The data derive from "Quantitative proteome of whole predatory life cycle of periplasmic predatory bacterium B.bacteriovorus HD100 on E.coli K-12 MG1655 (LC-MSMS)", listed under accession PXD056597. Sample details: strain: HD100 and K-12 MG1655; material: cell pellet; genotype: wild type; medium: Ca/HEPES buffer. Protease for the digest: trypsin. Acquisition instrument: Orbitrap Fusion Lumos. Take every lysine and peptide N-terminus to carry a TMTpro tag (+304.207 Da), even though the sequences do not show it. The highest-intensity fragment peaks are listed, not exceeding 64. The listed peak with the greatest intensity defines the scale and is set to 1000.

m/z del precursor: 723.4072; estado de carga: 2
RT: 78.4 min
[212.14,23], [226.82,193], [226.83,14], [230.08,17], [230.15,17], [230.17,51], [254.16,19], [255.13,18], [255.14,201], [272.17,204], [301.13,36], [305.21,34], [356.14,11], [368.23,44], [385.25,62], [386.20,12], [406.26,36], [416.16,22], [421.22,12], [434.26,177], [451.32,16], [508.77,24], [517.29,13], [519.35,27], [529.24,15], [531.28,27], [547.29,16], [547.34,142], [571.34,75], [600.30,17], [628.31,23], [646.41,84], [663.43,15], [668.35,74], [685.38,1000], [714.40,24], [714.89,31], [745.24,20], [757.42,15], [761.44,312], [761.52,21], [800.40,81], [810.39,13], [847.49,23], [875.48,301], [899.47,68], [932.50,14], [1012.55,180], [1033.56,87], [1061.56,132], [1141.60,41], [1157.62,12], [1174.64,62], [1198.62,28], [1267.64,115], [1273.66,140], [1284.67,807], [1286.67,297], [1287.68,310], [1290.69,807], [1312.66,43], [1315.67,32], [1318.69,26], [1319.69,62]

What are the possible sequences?
  EIVDNWLPR (99%)

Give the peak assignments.
230.08  int(DN)
254.16  y2-H2O
255.14  y2-NH3
272.17  y2
301.13  int(NW)
305.21  whole tag
368.23  y3-NH3
385.25  y3
406.26  a1
416.16  int(DNW)
434.26  b1
519.35  a2
529.24  int(DNWL)
547.34  b2
571.34  y4
646.41  b3
668.35  y5-NH3
685.38  y5
714.40  precursor-H2O 2+
714.89  precursor-NH3 2+
761.44  b4
800.40  y6
847.49  a5
875.48  b5
899.47  y7
1012.55  y8
1033.56  a6
1061.56  b6
1157.62  b7-NH3
1174.64  b7

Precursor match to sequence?
Calculated m/z: 723.4072; error: 0.0 ppm.

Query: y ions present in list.
y2, y3, y4, y5, y6, y7 and y8.

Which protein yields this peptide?
AMP nucleosidase (amn, Q6MNL5), residues 6 to 14.

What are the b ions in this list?
b1, b2, b3, b4, b5, b6 and b7.